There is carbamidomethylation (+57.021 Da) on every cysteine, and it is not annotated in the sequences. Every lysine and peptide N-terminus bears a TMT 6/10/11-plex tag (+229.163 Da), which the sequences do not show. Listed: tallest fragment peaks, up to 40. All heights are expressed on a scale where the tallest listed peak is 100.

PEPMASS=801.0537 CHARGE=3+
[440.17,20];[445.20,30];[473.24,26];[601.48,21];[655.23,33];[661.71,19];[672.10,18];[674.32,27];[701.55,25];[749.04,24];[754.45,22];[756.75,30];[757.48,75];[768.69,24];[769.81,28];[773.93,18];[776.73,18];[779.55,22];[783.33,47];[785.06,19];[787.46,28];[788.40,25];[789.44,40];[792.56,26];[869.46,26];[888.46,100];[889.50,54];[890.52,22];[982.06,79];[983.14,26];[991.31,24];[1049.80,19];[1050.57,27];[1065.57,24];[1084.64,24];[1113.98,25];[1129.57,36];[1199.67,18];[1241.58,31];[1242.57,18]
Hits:
1) NSQDITPVDNSMDSNIHQR as its M+1 isotope - 90%
Explained intensity: 32% | Backbone bonds with an ion: 9 of 18 | Neutral mass: 2400.139 Da (M+1 peak) | Stretches of unproven order: N1-D4, P7-V8, N10-M12, S14-H17
Fragment matches: y6 754.45; y7 869.46; y10++ 601.48; y13++ 756.75; b4 674.32; b5 787.46; b6 888.46; b8 1084.64; b9 1199.67; b17++ 1049.80; b18++ 1113.98; b6 isotope 889.50

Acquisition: Organism(s): Homo sapiens. Proteolysis was carried out with trypsin. Measured on Orbitrap Fusion (CID). Low-resolution MS/MS; allow 0.5 m/z on fragment masses.